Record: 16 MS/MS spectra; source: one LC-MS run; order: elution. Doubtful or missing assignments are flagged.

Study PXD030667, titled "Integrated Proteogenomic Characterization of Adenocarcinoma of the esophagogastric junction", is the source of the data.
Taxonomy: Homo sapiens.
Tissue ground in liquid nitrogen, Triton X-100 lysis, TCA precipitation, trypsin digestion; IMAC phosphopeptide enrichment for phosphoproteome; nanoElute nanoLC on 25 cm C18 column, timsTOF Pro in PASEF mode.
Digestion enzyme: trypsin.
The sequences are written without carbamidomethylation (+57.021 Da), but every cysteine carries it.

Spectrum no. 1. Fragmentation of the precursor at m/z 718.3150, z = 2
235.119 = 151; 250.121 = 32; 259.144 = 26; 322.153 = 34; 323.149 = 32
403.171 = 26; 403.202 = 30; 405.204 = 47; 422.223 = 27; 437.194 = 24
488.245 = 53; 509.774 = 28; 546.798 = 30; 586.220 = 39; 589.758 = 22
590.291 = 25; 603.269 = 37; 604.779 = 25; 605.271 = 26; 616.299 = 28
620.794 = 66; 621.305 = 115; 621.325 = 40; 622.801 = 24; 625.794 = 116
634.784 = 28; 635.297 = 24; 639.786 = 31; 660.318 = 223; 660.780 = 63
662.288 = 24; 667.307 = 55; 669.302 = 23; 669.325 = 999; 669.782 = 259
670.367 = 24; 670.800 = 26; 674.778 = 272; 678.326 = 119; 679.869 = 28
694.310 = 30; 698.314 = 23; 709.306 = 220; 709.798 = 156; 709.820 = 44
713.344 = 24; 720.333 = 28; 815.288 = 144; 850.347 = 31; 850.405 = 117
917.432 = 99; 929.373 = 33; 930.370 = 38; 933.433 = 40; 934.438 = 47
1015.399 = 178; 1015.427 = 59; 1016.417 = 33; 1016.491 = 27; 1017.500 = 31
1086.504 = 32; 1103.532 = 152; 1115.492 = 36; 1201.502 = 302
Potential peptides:
  PHSVSLNDT[Phospho]ETR (95%)
PTMs: phosphorylation on T9
Share of listed intensity explained: 64%
Fragment annotation:
405.204  y3
586.220  y4
815.288  y6
1015.399  y8
1201.502  y10
669.782  y11++
235.119  b2
322.153  b3
621.325  b6
850.405  b8
259.144  y2-NH3
488.245  y4-H3PO4
603.269  y5-H3PO4
917.432  y8-H3PO4
1016.491  y9-H3PO4
1103.532  y10-H3PO4
620.794  y11-H3PO4++
660.780  y11-H2O++
403.202  b4-H2O
933.433  b9-H3PO4
669.325  prec-H3PO4++
709.306  prec-H2O++
709.798  prec-NH3++
934.438  b9-H3PO4 13C
1017.500  y9-H3PO4 13C

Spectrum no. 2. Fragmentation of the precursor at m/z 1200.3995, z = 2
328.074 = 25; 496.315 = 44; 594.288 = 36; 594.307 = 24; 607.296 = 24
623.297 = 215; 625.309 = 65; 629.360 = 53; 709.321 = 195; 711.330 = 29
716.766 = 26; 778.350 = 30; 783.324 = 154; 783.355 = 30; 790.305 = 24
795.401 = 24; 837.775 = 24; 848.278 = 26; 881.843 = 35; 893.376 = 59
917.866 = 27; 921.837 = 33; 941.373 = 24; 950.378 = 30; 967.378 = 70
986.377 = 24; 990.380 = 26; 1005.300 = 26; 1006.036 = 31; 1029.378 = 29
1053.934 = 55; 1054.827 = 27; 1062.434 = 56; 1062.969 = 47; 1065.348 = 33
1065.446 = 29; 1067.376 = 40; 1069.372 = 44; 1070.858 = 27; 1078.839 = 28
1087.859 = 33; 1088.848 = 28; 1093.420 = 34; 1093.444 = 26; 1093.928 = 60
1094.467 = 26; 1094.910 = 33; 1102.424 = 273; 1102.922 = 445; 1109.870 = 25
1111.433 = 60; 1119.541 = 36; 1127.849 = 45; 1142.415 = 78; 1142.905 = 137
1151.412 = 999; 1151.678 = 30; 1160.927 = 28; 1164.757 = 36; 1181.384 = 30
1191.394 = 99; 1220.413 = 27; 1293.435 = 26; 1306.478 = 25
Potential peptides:
  KKGS[Phospho]LDS[Phospho]DNDDS[Phospho]DCPYSEK (75%)
Fragment annotation:
623.297  y5
783.324  y6
1065.348  y8
709.321  b6
1220.413  b10
967.378  y8-H3PO4
496.315  b5-H3PO4
893.376  b8-H3PO4
1151.412  prec-H3PO4++
1191.394  prec-H2O++

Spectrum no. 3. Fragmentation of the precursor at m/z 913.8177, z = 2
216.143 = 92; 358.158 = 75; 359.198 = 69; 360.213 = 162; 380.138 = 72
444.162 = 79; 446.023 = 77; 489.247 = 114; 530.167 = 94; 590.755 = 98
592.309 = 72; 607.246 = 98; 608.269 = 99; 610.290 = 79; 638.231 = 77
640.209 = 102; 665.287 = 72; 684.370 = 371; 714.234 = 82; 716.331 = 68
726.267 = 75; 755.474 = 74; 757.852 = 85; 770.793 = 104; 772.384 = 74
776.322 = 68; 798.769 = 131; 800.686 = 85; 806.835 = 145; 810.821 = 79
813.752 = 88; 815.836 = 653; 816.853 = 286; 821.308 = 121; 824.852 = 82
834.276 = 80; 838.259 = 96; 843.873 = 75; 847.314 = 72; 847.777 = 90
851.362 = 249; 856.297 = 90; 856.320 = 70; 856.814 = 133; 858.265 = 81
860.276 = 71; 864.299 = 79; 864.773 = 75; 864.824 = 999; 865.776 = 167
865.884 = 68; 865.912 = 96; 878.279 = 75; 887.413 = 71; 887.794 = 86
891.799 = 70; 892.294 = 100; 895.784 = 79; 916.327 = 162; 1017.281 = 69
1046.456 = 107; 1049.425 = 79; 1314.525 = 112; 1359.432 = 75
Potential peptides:
  S[Phospho]PEASQT[Phospho]DS[Phospho]PVESPR (45%)
  S[Phospho]PEAS[Phospho]QTDS[Phospho]PVESPR (15%)
  SPEAS[Phospho]QT[Phospho]DS[Phospho]PVESPR (10%)
The fragments leave the site open.
Fragment annotation under the best match:
359.198  y3
684.370  y6
851.362  y7
638.231  y10++
1049.425  y9-H3PO4
821.308  y14-H2O++
878.279  b8-H3PO4
864.824  prec-H3PO4++

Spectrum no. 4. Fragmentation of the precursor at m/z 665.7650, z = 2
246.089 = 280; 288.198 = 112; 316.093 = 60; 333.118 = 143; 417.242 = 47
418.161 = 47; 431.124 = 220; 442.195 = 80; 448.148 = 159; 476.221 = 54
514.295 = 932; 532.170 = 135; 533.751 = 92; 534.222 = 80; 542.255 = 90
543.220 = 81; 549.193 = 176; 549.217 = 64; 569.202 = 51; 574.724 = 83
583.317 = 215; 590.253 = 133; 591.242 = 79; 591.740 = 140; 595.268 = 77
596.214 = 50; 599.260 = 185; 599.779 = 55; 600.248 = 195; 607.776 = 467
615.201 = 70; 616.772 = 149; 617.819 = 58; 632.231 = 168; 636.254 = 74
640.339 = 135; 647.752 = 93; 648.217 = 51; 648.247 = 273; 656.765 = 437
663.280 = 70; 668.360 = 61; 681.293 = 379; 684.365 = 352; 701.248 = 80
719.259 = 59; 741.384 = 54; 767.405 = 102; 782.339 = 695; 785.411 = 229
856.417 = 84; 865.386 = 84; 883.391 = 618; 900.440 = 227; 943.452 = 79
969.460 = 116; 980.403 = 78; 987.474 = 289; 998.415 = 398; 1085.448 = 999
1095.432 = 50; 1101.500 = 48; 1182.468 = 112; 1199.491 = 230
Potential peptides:
  MNSDTTS[Phospho]PELR (99%)
PTMs: phosphorylation on S7
Share of listed intensity explained: 76%
Fragment annotation:
288.198  y2
417.242  y3
514.295  y4
681.293  y5
782.339  y6
883.391  y7
442.195  y7++
998.415  y8
1085.448  y9
543.220  y9++
1199.491  y10
600.248  y10++
246.089  b2
333.118  b3
448.148  b4
549.193  b5
583.317  y5-H3PO4
663.280  y5-H2O
684.365  y6-H3PO4
785.411  y7-H3PO4
865.386  y7-H2O
900.440  y8-H3PO4
980.403  y8-H2O
987.474  y9-H3PO4
534.222  y9-H2O++
1101.500  y10-H3PO4
1182.468  y10-NH3
591.242  y10-H2O++
591.740  y10-NH3++
316.093  b3-NH3
431.124  b4-NH3
532.170  b5-NH3
632.231  b6-H2O
719.259  b7-H3PO4
616.772  prec-H3PO4++
656.765  prec-H2O++

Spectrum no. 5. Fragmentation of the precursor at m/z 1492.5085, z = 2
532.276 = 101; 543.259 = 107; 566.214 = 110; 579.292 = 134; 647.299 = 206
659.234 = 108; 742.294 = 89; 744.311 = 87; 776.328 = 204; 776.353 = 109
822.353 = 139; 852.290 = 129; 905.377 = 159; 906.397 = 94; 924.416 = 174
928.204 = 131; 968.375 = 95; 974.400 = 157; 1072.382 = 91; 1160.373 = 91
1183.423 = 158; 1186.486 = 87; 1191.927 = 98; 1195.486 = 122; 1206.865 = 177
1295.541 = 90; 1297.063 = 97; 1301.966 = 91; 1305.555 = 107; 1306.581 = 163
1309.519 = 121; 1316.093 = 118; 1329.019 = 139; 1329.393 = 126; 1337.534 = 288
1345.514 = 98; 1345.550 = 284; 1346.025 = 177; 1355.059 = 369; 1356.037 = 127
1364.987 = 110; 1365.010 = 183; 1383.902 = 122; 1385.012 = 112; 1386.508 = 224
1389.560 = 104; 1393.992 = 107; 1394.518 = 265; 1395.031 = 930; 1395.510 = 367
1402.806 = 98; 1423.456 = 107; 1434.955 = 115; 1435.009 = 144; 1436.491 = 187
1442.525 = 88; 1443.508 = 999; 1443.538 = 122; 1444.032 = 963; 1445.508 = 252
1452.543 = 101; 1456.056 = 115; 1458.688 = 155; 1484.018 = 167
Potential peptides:
  ASETDTHS[Phospho]IGEKNS[Phospho]S[Phospho]QS[Phospho]EEDDIER (60%)
Fragment annotation:
532.276  y4
647.299  y5
776.353  y6
905.377  y7
1072.382  y8
742.294  b7
974.400  y8-H3PO4
1183.423  y9-NH3
1191.927  y19-H3PO4++
924.416  b9-H3PO4
1160.373  b19-H2O++
1443.538  prec-H3PO4++
1484.018  prec-NH3++

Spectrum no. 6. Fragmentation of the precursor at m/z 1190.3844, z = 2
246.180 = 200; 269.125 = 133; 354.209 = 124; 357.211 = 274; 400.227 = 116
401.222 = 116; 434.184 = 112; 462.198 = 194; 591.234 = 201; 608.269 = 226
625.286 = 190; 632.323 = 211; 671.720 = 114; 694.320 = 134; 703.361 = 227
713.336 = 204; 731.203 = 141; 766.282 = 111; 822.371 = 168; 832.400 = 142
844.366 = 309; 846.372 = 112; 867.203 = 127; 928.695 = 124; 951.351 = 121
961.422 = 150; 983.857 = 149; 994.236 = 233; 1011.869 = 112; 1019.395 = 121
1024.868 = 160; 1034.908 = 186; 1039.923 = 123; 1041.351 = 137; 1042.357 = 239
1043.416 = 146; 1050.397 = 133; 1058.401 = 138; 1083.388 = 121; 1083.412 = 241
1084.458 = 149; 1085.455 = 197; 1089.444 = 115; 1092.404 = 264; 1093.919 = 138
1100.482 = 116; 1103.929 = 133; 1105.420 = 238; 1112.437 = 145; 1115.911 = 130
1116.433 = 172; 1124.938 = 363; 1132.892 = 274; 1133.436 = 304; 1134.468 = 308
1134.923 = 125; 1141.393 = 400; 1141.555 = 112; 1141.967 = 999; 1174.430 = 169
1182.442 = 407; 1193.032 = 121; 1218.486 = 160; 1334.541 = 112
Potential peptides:
  AESS[Phospho]DS[Phospho]GAES[Phospho]EEEEAQEEVK (40%)
  AES[Phospho]S[Phospho]DSGAES[Phospho]EEEEAQEEVK (20%)
  AES[Phospho]SDS[Phospho]GAES[Phospho]EEEEAQEEVK (15%)
The fragments leave the site open.
Fragment annotation under the best match:
246.180  y2
632.323  y5
703.361  y6
832.400  y7
994.236  b9
357.211  y3-H2O
1041.351  y18-H3PO4++
1141.393  prec-H3PO4++

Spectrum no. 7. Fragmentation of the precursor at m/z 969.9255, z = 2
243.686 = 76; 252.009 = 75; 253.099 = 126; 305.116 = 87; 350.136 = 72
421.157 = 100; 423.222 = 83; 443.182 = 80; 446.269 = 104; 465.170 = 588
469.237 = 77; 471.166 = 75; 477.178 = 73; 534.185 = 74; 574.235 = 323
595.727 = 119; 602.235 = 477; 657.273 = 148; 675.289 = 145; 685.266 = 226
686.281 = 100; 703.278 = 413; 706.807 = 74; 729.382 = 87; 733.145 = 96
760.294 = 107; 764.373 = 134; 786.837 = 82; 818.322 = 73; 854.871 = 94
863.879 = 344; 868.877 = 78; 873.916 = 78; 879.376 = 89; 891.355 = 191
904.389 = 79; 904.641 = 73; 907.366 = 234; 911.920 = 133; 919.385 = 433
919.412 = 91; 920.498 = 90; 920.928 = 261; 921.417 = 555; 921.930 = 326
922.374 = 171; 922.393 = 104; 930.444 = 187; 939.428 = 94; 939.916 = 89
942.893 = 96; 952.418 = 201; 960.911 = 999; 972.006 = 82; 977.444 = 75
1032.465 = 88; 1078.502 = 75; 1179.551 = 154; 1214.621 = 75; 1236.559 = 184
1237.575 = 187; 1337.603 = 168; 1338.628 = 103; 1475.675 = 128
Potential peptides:
  PDHDHTGFLTEY[Phospho]VATR (99%)
PTMs: phosphorylation on Y12
Share of listed intensity explained: 49%
Fragment annotation:
446.269  y4
919.385  y7
1032.465  y8
1179.551  y9
1236.559  y10
1337.603  y11
863.879  y14++
465.170  b4
602.235  b5
703.278  b6
760.294  b7
907.366  b8
786.837  y13-NH3++
854.871  y14-H2O++
685.266  b6-H2O
574.235  a5
920.928  prec-H3PO4++
960.911  prec-H2O++

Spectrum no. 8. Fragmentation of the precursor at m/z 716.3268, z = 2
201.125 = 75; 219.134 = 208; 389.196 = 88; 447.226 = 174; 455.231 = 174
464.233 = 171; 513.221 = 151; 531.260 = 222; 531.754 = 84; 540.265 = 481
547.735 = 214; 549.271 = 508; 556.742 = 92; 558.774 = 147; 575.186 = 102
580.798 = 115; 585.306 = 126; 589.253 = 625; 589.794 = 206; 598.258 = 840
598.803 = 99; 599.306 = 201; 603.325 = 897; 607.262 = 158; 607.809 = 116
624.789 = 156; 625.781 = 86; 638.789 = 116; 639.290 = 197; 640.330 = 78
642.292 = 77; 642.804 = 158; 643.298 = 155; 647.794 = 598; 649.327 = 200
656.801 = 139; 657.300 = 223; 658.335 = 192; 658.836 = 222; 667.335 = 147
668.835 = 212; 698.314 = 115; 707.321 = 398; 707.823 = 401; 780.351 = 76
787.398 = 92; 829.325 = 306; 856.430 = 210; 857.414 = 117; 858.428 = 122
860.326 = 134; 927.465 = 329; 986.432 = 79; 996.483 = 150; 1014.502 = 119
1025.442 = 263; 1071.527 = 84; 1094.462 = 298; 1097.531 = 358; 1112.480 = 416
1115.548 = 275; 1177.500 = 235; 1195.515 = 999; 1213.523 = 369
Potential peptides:
  GFLERPSS[Phospho]ASTVT (75%)
  GFLERPS[Phospho]SASTVT (20%)
The fragments leave the site open.
Fragment annotation under the best match:
219.134  y2
829.325  y8
447.226  b4
603.325  b5
787.398  b7
1025.442  b9
513.221  b9++
1112.480  b10
556.742  b10++
1213.523  b11
607.262  b11++
656.801  b12++
201.125  y2-H2O
389.196  y4-H2O
585.306  b5-H2O
856.430  b8-H3PO4
927.465  b9-H3PO4
464.233  b9-H3PO4++
1014.502  b10-H3PO4
1094.462  b10-H2O
547.735  b10-H2O++
1115.548  b11-H3PO4
1195.515  b11-H2O
598.258  b11-H2O++
607.809  b12-H3PO4++
647.794  b12-H2O++
667.335  prec-H3PO4++
707.321  prec-H2O++
707.823  prec-NH3++
657.300  b12++ 13C

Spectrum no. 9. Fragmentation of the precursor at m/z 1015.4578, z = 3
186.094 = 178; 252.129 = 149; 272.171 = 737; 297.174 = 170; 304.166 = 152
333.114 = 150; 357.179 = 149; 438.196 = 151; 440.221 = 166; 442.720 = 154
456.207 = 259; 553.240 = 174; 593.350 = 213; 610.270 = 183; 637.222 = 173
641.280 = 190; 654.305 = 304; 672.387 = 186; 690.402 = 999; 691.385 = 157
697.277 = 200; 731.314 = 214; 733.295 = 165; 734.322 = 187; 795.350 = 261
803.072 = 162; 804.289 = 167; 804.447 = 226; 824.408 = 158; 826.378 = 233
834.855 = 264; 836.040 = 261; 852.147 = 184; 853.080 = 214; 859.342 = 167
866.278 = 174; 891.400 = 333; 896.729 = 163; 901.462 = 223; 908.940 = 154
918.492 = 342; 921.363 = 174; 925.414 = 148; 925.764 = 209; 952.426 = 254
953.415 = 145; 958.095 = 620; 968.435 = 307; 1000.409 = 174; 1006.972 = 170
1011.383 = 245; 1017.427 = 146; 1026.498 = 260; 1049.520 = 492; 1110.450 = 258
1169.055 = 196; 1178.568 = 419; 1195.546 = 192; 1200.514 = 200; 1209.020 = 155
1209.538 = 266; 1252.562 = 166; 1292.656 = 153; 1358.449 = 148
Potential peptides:
  TAPSPSS[Phospho]PTSPTSDATTSLEMNNPHAIPR (60%)
  TAPS[Phospho]PSSPTSPTSDATTSLEMNNPHAIPR (10%)
  TAPSPS[Phospho]SPTSPTSDATTSLEMNNPHAIPR (10%)
  TAPSPSSPTS[Phospho]PTSDATTSLEMNNPHAIPR (5%)
The fragments leave the site open.
Fragment annotation under the best match:
272.171  y2
593.350  y5
297.174  y5++
690.402  y6
804.447  y7
918.492  y8
1049.520  y9
1178.568  y10
1026.498  y19++
1169.055  y22++
1252.562  y23++
958.095  y27+++
357.179  b4
901.462  y8-NH3
637.222  internal PSS[Phospho]PTS

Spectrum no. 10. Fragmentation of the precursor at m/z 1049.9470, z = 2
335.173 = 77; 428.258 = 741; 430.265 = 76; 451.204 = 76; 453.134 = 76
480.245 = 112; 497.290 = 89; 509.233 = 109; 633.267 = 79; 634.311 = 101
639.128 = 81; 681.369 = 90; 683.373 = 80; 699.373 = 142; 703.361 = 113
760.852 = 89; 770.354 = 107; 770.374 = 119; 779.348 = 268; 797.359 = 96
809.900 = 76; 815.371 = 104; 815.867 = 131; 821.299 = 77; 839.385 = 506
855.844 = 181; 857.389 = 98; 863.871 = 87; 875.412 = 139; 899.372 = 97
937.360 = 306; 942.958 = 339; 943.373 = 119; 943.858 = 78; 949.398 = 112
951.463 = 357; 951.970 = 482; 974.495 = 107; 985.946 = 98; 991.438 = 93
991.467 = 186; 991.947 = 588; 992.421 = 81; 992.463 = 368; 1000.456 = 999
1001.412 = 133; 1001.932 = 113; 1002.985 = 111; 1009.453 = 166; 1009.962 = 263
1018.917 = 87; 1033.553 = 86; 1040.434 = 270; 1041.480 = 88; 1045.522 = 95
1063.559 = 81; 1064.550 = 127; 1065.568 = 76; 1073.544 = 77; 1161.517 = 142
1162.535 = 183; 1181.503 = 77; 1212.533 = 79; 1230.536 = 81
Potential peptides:
  AMVSPFHS[Phospho]PPSTPSS[Phospho]PGVR picked at isotope +1 (50%)
  AMVSPFHS[Phospho]PPST[Phospho]PSSPGVR picked at isotope +1 (20%)
  AMVSPFHS[Phospho]PPS[Phospho]TPSSPGVR picked at isotope +1 (10%)
The fragments leave the site open.
Fragment annotation under the best match:
428.258  y4
779.348  y7
1161.517  y11
770.374  b7
937.360  b8
497.290  y5-H3PO4
681.369  y7-H3PO4
949.398  y9-H2O
1063.559  y11-H3PO4
1230.536  y12-H3PO4
839.385  b8-H3PO4
863.871  b17-H3PO4++
1000.456  prec-H3PO4++
1040.434  prec-H2O++
453.134  internal TPSS[Phospho]
480.245  internal PPSTP

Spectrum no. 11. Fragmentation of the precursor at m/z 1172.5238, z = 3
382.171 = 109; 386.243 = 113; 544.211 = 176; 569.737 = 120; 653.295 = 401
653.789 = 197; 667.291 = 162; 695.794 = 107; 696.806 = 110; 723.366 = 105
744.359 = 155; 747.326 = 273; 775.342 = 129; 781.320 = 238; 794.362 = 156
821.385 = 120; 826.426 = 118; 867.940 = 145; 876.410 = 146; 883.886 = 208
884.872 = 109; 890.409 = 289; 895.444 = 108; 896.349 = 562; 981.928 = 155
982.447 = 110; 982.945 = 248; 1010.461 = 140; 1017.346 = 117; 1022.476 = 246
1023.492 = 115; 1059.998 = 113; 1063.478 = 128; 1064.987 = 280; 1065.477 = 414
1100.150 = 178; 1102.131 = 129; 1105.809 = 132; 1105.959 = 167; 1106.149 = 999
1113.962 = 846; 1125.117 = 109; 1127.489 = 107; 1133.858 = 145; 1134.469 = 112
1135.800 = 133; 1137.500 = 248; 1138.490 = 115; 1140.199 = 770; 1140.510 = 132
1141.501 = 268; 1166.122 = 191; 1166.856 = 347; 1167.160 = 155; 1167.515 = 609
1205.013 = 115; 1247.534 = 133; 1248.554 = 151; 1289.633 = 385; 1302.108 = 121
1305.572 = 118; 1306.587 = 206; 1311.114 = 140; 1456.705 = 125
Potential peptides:
  VTPTEEHVEGPLPSPVT[Phospho]NGTSPAQLN[Deamidated]GGSACSSR picked at isotope +1 (40%)
Fragment annotation:
667.291  y6
781.320  y8
896.349  y9
1137.500  y11
1305.572  y13
653.295  y13++
696.806  y14++
747.326  y15++
794.362  b7
1022.476  b9
1289.633  b12
982.945  b18++
826.426  b16-H2O++

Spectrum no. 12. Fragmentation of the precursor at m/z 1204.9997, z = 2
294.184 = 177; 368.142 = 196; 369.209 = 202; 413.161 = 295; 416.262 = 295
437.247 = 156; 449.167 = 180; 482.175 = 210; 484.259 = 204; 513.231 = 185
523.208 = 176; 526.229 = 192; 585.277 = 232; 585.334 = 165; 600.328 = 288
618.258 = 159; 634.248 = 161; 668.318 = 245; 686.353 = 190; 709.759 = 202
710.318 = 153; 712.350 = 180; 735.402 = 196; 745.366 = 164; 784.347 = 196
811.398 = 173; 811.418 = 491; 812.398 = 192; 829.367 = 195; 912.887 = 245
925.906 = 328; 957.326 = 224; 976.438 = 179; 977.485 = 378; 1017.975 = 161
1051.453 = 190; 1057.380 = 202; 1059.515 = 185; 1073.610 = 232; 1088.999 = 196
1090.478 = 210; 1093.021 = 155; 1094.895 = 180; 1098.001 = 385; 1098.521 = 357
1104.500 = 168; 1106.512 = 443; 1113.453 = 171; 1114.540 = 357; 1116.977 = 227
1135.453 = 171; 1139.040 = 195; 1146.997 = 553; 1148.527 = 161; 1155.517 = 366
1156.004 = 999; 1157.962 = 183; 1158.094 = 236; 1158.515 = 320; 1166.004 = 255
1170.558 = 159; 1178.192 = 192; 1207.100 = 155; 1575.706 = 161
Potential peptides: no confident match

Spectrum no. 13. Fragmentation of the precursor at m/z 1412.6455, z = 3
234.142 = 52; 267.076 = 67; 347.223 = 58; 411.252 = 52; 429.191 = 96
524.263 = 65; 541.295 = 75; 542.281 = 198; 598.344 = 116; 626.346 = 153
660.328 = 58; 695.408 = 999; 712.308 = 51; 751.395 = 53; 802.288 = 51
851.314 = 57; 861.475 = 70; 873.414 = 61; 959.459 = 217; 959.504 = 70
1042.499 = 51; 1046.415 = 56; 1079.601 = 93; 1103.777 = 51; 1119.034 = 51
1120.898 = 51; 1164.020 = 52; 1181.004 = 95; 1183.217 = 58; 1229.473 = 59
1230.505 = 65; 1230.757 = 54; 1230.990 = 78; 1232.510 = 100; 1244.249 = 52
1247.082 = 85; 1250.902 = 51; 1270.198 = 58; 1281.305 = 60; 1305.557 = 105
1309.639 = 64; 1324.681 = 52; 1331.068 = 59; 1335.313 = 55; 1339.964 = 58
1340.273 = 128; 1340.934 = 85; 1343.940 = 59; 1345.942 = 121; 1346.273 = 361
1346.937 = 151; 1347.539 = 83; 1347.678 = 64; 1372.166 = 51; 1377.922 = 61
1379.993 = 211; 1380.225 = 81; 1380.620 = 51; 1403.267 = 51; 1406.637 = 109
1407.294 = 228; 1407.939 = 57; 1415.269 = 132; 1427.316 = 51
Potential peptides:
  VTPLQSPIDKPSDSLSIGNGDNSQQISNSDT[Phospho]PS[Phospho]PPPGLSK picked at isotope +1 (10%)
  VTPLQSPIDKPS[Phospho]DSLSIGN[Deamidated]GDNSQQISNSDTPS[Phospho]PPPGLSK (10%)
  VTPLQSPIDKPSDS[Phospho]LSIGNGDNSQQISNSDTPS[Phospho]PPPGLSK picked at isotope +1 (10%)
  VTPLQSPIDKPS[Phospho]DSLSIGNGDNSQQISNSDTPS[Phospho]PPPGLSK picked at isotope +1 (5%)
Fragment annotation under the best match:
234.142  y2
347.223  y3
598.344  y6
695.408  y7
959.459  y9
411.252  b4
626.346  b6
1079.601  b10
861.475  y9-H3PO4
1042.499  y10-H3PO4
1406.637  prec-NH3+++

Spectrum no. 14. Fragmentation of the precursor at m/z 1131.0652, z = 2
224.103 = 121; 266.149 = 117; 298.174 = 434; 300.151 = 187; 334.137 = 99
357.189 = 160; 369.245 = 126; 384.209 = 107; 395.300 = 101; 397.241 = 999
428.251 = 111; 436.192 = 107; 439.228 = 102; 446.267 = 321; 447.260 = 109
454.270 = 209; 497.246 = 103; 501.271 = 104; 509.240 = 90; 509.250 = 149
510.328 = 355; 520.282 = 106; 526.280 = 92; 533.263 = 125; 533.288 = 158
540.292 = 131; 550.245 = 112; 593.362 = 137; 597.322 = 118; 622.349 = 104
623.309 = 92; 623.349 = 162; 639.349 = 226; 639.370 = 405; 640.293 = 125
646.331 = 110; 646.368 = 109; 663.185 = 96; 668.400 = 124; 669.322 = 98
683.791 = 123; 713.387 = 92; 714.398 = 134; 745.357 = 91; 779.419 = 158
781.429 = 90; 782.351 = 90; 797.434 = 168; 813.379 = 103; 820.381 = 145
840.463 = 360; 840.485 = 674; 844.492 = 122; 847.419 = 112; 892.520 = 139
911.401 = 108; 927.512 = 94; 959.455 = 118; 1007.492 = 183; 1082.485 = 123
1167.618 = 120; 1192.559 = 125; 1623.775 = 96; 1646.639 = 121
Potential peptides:
  SPLVLEGTIEQS[Phospho]SPPLSPTTK (70%)
  SPLVLEGTIEQSS[Phospho]PPLSPTTK (25%)
The fragments leave the site open.
Fragment annotation under the best match:
446.267  y4
533.288  y5
646.368  y6
840.485  y8
927.512  y9
298.174  b3
397.241  b4
510.328  b5
639.370  b6
797.434  b8
1167.618  b11
428.251  y4-H2O
779.419  b8-H2O
892.520  b9-H2O
369.245  a4
300.151  internal LEG
597.322  internal PLSPTT

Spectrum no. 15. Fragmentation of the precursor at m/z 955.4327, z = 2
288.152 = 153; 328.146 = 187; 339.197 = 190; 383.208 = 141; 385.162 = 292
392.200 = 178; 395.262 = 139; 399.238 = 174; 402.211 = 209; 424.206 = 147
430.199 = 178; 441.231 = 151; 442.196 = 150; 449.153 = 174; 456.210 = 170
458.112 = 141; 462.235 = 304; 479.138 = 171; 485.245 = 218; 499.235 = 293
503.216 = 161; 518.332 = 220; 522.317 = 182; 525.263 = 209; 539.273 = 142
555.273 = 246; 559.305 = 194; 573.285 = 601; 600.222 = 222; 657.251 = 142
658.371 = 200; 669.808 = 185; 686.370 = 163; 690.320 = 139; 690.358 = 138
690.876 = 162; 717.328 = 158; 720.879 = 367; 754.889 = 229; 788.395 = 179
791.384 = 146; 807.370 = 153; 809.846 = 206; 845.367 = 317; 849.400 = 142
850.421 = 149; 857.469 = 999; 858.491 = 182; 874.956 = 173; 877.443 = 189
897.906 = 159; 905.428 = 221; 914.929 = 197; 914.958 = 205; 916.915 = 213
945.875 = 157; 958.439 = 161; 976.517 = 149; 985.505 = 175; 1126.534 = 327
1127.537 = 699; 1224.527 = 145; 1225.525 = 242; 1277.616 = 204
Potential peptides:
  SVTDVALPALLDS[Phospho]DEER (75%)
Fragment annotation:
1224.527  y10
288.152  b3
573.285  b6
686.370  b7
845.367  y7-H3PO4
958.439  y8-H3PO4
1126.534  y10-H3PO4
555.273  b6-H2O

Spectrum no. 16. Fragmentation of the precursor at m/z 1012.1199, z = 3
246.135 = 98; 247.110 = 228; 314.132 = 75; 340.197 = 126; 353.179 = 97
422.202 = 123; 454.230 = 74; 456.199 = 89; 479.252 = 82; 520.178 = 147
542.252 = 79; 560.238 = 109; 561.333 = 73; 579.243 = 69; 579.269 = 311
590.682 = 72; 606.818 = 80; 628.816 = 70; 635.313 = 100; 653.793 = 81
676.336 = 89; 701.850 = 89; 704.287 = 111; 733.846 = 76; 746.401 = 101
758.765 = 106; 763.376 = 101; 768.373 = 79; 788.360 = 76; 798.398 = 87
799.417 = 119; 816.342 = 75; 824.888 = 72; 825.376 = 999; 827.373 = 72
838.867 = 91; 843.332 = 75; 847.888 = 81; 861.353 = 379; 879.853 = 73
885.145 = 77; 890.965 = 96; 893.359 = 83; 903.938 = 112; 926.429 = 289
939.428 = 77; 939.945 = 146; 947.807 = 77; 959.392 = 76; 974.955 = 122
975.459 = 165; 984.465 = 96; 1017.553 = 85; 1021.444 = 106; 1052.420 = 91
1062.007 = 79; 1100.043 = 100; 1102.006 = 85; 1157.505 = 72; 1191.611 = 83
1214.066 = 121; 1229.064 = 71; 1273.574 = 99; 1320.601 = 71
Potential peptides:
  SAPPS[Phospho]PPFPPPPAFPELAACTPPASPEPM (90%)
PTMs: phosphorylation on S5
Share of listed intensity explained: 36%
Fragment annotation:
247.110  y2
560.238  y5
825.376  y8
926.429  y9
1157.505  y11
353.179  b4
520.178  b5
861.353  b8
1320.601  b13
422.202  b5-H3PO4
763.376  b8-H3PO4
843.332  b8-H2O
314.132  internal SPE